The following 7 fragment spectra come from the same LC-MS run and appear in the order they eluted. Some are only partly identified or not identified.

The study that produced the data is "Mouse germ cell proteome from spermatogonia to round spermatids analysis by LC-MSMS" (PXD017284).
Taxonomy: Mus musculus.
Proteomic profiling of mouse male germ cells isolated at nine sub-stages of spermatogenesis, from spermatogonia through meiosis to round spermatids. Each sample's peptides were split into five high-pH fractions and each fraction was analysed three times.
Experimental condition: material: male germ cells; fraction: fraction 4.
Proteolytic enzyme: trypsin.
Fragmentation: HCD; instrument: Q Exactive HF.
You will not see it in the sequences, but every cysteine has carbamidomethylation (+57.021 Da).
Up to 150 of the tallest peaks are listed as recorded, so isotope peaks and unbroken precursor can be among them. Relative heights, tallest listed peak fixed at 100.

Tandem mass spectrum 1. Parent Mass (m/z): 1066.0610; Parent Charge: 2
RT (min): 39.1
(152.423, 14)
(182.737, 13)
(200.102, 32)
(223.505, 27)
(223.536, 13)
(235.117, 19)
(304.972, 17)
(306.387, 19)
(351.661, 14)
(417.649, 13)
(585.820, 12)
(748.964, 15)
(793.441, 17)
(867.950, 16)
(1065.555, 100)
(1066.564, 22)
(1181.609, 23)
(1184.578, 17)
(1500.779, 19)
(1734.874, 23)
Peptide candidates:
#1 AQPVPHYGVPYKPHIAEAR isolated at M+1 (confidence 60%)
Assignments:
| m/z | ion |
|---|---|
| 1500.779 | y13 |
| 1734.874 | y15 |
| 867.950 | y15 2+ |
| 200.102 | b2 |
| 1065.555 | parent 2+ |

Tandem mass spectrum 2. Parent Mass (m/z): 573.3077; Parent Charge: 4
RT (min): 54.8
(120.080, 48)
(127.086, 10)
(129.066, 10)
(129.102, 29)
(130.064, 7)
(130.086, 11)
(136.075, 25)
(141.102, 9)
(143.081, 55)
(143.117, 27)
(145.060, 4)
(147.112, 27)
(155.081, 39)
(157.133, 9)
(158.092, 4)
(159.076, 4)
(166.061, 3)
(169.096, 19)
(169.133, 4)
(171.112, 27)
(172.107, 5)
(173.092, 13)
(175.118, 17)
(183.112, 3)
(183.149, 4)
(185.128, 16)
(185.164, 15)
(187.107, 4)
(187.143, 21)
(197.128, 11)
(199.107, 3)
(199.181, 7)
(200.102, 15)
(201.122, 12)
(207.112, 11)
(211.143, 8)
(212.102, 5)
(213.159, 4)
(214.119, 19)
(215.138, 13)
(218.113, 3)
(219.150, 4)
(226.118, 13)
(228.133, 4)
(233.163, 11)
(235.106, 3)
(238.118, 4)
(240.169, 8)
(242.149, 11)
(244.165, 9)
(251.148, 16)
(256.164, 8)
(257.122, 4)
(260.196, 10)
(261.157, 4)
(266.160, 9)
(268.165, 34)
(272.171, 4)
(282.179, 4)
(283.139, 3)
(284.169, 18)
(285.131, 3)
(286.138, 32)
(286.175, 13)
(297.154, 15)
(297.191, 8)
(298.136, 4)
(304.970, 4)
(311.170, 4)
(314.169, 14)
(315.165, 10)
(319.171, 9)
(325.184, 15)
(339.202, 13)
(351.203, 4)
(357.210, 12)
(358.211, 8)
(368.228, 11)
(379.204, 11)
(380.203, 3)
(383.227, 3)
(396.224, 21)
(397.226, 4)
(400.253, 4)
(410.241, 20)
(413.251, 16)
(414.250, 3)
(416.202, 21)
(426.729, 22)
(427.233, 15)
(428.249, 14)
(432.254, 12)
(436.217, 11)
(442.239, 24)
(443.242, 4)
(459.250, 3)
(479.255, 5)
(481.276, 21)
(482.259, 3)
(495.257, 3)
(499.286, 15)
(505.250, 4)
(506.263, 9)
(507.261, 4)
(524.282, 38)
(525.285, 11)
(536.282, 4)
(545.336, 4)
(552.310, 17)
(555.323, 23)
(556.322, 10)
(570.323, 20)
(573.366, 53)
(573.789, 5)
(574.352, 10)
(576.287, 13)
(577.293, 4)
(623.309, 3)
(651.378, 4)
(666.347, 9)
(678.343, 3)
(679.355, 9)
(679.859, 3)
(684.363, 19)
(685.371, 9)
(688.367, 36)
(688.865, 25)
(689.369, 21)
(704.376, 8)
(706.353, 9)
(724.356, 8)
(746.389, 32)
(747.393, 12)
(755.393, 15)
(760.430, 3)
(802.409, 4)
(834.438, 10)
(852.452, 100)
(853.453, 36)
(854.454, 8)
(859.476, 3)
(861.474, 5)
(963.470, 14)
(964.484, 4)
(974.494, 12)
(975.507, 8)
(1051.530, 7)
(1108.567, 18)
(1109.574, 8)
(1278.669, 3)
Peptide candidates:
#1 AAATLAAVSGTPGLGAQPAELGTHK isolated at M+1 (confidence 99%)
Calculated monoisotopic mass: 2288.2125 Da; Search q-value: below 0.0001; Source protein: Interferon regulatory factor 2-binding protein 2 (Irf2bp2, E9Q1P8); Residues the ladder does not order: V8-T11, G13-L14, G15-Q17, G22-T23
Assignments:
| m/z | ion |
|---|---|
| 147.112 | y1 |
| 284.169 | y2 |
| 442.239 | y4 |
| 555.323 | y5 |
| 684.363 | y6 |
| 755.393 | y7 |
| 852.452 | y8 |
| 426.729 | y8 2+ |
| 1108.567 | y11 |
| 1278.669 | y13 |
| 688.367 | y14 2+ |
| 459.250 | y14 3+ |
| 143.081 | b2 |
| 214.119 | b3 |
| 315.165 | b4 |
| 428.249 | b5 |
| 499.286 | b6 |
| 570.323 | b7 |
| 129.102 | y1-H2O |
| 130.086 | y1-NH3 |
| 266.160 | y2-H2O |
| 666.347 | y6-H2O |
| 834.438 | y8-H2O |
| 679.355 | y14-H2O 2+ |
| 802.409 | y17-NH3 2+ |
| 297.154 | b4-H2O |
| 410.241 | b5-H2O |
| 481.276 | b6-H2O |
| 552.310 | b7-H2O |
| 651.378 | b8-H2O |
| 400.253 | a5 |
| 228.133 | internal GLG |
| 242.149 | internal AAV |
| 256.164 | internal LAA |
| 257.122 | internal GAQ |
| 268.165 | internal PGL |
| 286.175 | internal ATL |
| 298.136 | internal PAE |
| 314.169 | internal AEL |
| 325.184 | internal PGLG |
| 357.210 | internal AATL |
| 396.224 | internal PGLGA |
| 524.282 | internal PGLGAQ |
| 397.226 | internal PGLGA M+1 |
| 427.233 | y8 2+ M+1 |
| 443.242 | y4 M+1 |
| 525.285 | internal PGLGAQ M+1 |
| 556.322 | y5 M+1 |
| 679.859 | y14-H2O 2+ M+1 |
| 685.371 | y6 M+1 |
| 688.865 | y14 2+ M+1 |
| 689.369 | y14 2+ M+2 |
| 853.453 | y8 M+1 |
| 854.454 | y8 M+2 |
| 1109.574 | y11 M+1 |

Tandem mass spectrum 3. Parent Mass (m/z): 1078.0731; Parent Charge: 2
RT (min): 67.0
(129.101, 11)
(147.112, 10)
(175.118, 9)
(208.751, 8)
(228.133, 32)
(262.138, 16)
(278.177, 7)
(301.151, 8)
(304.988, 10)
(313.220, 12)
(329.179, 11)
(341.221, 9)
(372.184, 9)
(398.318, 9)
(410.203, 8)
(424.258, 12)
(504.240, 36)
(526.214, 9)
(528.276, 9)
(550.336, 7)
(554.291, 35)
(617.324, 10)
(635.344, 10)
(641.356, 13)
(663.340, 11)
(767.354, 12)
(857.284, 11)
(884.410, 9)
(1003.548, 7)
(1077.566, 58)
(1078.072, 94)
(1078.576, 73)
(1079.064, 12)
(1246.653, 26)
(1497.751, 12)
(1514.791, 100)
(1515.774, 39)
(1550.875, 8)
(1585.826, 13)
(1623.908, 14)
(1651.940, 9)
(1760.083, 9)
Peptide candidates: not identified

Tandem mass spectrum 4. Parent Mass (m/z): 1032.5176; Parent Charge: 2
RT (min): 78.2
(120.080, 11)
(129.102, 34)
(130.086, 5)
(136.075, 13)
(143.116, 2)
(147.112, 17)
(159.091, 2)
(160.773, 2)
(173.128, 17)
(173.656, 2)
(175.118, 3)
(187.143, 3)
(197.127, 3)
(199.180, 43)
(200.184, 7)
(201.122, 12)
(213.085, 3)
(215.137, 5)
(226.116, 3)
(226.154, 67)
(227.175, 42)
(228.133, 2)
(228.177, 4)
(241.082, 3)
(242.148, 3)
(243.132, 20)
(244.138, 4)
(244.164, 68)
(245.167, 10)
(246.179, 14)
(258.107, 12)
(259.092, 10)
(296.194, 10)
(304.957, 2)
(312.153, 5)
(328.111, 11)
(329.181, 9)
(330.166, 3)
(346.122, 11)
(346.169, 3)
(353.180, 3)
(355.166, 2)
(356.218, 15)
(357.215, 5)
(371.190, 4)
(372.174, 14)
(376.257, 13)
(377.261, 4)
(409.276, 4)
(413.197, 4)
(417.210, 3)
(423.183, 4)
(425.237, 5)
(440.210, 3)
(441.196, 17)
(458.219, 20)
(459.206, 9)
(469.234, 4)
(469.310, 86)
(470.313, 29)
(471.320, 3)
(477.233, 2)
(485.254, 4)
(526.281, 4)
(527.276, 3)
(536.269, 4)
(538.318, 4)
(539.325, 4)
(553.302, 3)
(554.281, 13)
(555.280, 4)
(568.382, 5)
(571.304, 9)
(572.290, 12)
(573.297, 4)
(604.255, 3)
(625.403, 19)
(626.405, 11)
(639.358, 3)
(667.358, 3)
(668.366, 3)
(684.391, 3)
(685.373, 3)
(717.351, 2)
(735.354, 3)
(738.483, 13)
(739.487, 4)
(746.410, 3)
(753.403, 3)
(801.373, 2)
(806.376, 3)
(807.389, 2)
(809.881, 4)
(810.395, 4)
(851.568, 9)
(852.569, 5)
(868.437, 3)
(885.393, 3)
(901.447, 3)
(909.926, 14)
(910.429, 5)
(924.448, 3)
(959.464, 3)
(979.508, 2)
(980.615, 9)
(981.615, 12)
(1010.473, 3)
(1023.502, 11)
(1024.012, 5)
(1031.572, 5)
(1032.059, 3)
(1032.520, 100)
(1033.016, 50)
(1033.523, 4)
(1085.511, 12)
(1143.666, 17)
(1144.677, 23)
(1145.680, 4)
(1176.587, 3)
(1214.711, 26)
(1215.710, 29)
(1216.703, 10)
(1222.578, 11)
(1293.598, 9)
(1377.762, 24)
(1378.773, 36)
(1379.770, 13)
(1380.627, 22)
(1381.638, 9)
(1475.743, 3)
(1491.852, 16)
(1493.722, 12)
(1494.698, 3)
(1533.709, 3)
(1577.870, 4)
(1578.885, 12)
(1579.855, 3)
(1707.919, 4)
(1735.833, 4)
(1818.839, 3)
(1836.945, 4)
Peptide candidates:
#1 SLQELLSAHSLSSWGAEVK plus a sodium ion in place of a proton (+21.982 Da), site not determined (confidence 90%)
Source protein: Poly [ADP-ribose] polymerase (Parp1, Q921K2)
Assignments:
| m/z | ion |
|---|---|
| 147.112 | y1 |
| 246.179 | y2 |
| 885.393 | y8 |
| 1085.511 | y10 |
| 1222.578 | y11 |
| 1293.598 | y12 |
| 1380.627 | y13 |
| 1493.722 | y14 |
| 1735.833 | y16 |
| 868.437 | y16 2+ |
| 201.122 | b2 |
| 329.181 | b3 |
| 458.219 | b4 |
| 571.304 | b5 |
| 684.391 | b6 |
| 979.508 | b9 |
| 1818.839 | b17 |
| 909.926 | b17 2+ |
| 959.464 | b18 2+ |
| 129.102 | y1-H2O |
| 130.086 | y1-NH3 |
| 312.153 | b3-NH3 |
| 440.210 | b4-H2O |
| 441.196 | b4-NH3 |
| 553.302 | b5-H2O |
| 554.281 | b5-NH3 |
| 667.358 | b6-NH3 |
| 753.403 | b7-H2O |
| 173.128 | a2 |
| 1023.502 | parent-H2O 2+ |
| 353.180 | internal LQE-H2O |
| 371.190 | internal LQE |
| 159.091 | immonium W |
| 555.280 | b5-NH3 M+1 |
| 910.429 | b17 2+ M+1 |
| 1024.012 | parent-H2O 2+ M+1 |
| 1381.638 | y13 M+1 |

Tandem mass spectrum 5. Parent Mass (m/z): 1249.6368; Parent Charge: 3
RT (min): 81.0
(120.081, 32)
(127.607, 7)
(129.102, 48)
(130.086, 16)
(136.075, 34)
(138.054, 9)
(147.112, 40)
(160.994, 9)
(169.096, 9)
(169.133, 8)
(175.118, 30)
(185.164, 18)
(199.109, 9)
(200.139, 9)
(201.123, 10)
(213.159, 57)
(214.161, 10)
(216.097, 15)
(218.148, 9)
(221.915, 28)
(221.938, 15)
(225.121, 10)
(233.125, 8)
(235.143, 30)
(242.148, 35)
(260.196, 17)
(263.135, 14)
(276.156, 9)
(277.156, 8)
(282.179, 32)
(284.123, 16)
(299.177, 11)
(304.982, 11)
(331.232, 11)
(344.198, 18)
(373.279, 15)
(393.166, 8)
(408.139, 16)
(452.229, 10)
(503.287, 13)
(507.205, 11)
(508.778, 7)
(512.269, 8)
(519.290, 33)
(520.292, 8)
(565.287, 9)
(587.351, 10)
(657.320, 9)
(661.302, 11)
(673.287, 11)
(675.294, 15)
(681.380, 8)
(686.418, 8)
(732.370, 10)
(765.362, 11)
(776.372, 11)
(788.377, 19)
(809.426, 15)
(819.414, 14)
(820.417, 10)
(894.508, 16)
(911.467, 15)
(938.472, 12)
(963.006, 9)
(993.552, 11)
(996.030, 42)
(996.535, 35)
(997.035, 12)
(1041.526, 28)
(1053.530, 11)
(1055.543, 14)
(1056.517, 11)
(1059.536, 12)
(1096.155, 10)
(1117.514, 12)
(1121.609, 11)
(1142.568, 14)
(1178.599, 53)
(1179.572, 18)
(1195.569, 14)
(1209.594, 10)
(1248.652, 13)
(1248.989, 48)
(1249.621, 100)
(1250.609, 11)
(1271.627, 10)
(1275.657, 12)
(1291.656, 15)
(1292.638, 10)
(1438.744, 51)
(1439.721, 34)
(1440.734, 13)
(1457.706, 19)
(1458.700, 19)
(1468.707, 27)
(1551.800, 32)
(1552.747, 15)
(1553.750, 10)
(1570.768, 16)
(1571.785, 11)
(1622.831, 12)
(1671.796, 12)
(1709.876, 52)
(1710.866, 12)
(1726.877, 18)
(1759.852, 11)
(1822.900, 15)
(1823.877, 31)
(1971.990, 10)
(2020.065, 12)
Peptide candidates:
#1 VIMLSHQEQELQDFLLSQMSQHQVHAVQQLAK isolated at M+3 (confidence 90%)
Calculated monoisotopic mass: 3742.8923 Da; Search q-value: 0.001; Source protein: Mediator of RNA polymerase II transcription subunit 17 (Med17, Q8VCD5); Residues the ladder does not order: L4-H6, Q9-E10, L11-D13, F14-S20, Q21-V24, H25-A26
Assignments:
| m/z | ion |
|---|---|
| 147.112 | y1 |
| 218.148 | y2 |
| 331.232 | y3 |
| 587.351 | y5 |
| 686.418 | y6 |
| 894.508 | y8 |
| 1822.900 | y31 2+ |
| 213.159 | b2 |
| 344.198 | b3 |
| 681.380 | b6 |
| 809.426 | b7 |
| 938.472 | b8 |
| 1195.569 | b10 |
| 776.372 | b13 2+ |
| 1179.572 | b20 2+ |
| 129.102 | y1-H2O |
| 130.086 | y1-NH3 |
| 200.139 | y2-H2O |
| 201.123 | y2-NH3 |
| 1570.768 | b27-NH3 2+ |
| 185.164 | a2 |
| 120.081 | immonium F |
| 214.161 | b2 M+1 |

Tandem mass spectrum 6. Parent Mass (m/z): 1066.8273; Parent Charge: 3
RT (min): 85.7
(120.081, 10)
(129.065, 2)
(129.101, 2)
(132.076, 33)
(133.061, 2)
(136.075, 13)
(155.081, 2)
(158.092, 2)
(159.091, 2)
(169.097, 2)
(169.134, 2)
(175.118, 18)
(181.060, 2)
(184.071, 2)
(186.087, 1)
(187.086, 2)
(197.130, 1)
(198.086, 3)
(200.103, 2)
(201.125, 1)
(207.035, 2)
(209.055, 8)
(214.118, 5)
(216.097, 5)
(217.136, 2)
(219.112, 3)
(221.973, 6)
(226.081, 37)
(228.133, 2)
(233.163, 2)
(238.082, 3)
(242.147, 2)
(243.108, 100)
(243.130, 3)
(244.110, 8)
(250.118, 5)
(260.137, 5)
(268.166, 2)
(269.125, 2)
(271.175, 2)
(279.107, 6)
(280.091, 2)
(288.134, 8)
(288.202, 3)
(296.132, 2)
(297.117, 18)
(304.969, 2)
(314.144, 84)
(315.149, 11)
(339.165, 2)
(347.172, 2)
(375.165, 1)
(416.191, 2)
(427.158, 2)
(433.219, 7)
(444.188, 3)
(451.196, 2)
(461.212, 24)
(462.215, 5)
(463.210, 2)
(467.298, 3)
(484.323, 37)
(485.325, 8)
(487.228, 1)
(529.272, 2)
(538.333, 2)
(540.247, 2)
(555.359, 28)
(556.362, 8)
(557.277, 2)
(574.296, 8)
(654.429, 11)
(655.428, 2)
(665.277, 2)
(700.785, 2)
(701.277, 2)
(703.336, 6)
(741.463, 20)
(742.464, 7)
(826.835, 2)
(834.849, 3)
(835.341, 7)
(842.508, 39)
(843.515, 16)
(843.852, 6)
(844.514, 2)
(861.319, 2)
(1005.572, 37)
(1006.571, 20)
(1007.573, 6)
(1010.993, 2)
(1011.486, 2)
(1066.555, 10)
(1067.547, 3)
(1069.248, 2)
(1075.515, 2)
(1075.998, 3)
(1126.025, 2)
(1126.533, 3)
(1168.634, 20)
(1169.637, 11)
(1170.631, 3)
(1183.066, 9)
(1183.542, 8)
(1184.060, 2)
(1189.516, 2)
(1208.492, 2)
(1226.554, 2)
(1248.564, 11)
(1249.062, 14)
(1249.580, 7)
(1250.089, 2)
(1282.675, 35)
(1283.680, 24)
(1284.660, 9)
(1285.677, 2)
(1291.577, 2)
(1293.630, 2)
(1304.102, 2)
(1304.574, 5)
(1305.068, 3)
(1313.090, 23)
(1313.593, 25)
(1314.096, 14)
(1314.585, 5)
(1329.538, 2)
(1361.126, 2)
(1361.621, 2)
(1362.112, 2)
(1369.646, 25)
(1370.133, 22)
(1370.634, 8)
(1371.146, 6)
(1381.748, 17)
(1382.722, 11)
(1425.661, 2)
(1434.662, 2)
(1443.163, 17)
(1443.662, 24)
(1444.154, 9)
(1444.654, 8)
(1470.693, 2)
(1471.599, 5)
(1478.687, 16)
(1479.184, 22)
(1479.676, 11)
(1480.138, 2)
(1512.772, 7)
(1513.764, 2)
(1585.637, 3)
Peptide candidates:
#1 NQAFIEMNTEEAANTMVNYYTSVAPVLR + a sodium ion in place of a proton (+21.982 Da) (site open) (confidence 90%)
Source protein: Polypyrimidine tract-binding protein 1 (Ptbp1, P17225)
Assignments:
| m/z | ion |
|---|---|
| 175.118 | y1 |
| 288.202 | y2 |
| 484.323 | y4 |
| 555.359 | y5 |
| 654.429 | y6 |
| 741.463 | y7 |
| 842.508 | y8 |
| 1005.572 | y9 |
| 1168.634 | y10 |
| 1282.675 | y11 |
| 1381.748 | y12 |
| 1512.772 | y13 |
| 1010.993 | y18 2+ |
| 1075.515 | y19 2+ |
| 1126.025 | y20 2+ |
| 1183.066 | y21 2+ |
| 1248.564 | y22 2+ |
| 1313.090 | y23 2+ |
| 1369.646 | y24 2+ |
| 1443.163 | y25 2+ |
| 1478.687 | y26 2+ |
| 243.108 | b2 |
| 314.144 | b3 |
| 461.212 | b4 |
| 574.296 | b5 |
| 703.336 | b6 |
| 1329.538 | b11 |
| 1471.599 | b13 |
| 1585.637 | b14 |
| 158.092 | y1-NH3 |
| 271.175 | y2-NH3 |
| 467.298 | y4-NH3 |
| 538.333 | y5-NH3 |
| 1304.102 | y23-H2O 2+ |
| 1304.574 | y23-NH3 2+ |
| 1361.126 | y24-NH3 2+ |
| 1434.662 | y25-NH3 2+ |
| 226.081 | b2-NH3 |
| 296.132 | b3-H2O |
| 297.117 | b3-NH3 |
| 444.188 | b4-NH3 |
| 557.277 | b5-NH3 |
| 433.219 | a4 |
| 169.097 | internal AP |
| 169.134 | internal PV-CO |
| 186.087 | internal AN |
| 197.130 | internal PV |
| 198.086 | internal NT-H2O |
| 200.103 | internal QA |
| 214.118 | internal VN |
| 216.097 | internal NT |
| 219.112 | internal AF |
| 243.130 | internal IE |
| 268.166 | internal VAP |
| 347.172 | internal QAF |
| 540.247 | internal VNYY |
| 120.081 | immonium F |
| 136.075 | immonium Y |
| 244.110 | b2 M+1 |
| 315.149 | b3 M+1 |
| 462.215 | b4 M+1 |
| 485.325 | y4 M+1 |
| 556.362 | y5 M+1 |
| 655.428 | y6 M+1 |
| 742.464 | y7 M+1 |
| 843.515 | y8 M+1 |
| 844.514 | y8 M+2 |
| 1006.571 | y9 M+1 |
| 1007.573 | y9 M+2 |
| 1011.486 | y18 2+ M+1 |
| 1126.533 | y20 2+ M+1 |
| 1169.637 | y10 M+1 |
| 1170.631 | y10 M+2 |
| 1249.062 | y22 2+ M+1 |
| 1283.680 | y11 M+1 |
| 1305.068 | y23-NH3 2+ M+1 |
| 1313.593 | y23 2+ M+1 |
| 1314.096 | y23 2+ M+2 |
| 1361.621 | y24-NH3 2+ M+1 |
| 1362.112 | y24-NH3 2+ M+2 |
| 1443.662 | y25 2+ M+1 |
| 1444.154 | y25 2+ M+2 |
| 1444.654 | y25 2+ M+3 |
| 1479.184 | y26 2+ M+1 |
| 1479.676 | y26 2+ M+2 |
| 1513.764 | y13 M+1 |

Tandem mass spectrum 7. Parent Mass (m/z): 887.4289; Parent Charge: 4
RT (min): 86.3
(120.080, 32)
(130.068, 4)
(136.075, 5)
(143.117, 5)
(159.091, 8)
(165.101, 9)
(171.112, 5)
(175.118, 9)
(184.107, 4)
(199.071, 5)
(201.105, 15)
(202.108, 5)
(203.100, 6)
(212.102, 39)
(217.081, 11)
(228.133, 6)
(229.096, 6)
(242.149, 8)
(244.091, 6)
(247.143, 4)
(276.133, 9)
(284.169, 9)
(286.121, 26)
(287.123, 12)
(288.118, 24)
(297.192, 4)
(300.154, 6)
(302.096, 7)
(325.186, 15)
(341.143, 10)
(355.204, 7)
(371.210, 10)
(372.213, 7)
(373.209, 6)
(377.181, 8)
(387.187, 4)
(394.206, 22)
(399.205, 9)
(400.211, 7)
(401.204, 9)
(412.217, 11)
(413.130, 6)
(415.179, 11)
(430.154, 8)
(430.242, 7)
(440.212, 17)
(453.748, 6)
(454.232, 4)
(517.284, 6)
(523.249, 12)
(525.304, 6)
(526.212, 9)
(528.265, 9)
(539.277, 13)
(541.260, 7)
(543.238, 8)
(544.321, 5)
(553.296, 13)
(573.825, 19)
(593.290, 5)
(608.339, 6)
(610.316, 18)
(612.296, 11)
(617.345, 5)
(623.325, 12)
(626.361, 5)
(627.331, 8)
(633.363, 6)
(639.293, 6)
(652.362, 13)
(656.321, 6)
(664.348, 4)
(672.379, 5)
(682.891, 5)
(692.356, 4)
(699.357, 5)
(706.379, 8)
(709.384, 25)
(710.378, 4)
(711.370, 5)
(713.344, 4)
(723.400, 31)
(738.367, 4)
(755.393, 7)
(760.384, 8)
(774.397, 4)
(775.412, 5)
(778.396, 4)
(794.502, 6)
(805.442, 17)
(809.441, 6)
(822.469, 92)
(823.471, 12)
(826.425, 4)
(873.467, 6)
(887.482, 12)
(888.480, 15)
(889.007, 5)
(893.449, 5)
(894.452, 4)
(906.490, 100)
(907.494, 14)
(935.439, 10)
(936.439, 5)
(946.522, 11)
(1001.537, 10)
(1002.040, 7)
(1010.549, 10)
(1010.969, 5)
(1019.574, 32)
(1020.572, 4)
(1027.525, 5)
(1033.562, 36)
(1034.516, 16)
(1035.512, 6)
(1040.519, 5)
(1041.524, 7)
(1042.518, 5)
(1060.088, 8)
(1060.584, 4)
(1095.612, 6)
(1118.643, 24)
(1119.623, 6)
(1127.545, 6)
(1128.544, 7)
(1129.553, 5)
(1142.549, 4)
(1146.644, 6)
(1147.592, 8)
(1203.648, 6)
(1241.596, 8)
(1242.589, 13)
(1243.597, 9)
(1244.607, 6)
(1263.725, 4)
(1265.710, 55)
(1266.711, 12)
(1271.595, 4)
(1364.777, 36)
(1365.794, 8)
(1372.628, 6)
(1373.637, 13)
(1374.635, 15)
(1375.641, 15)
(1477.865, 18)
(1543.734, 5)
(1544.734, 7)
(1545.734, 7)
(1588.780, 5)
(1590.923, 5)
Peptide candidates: not identified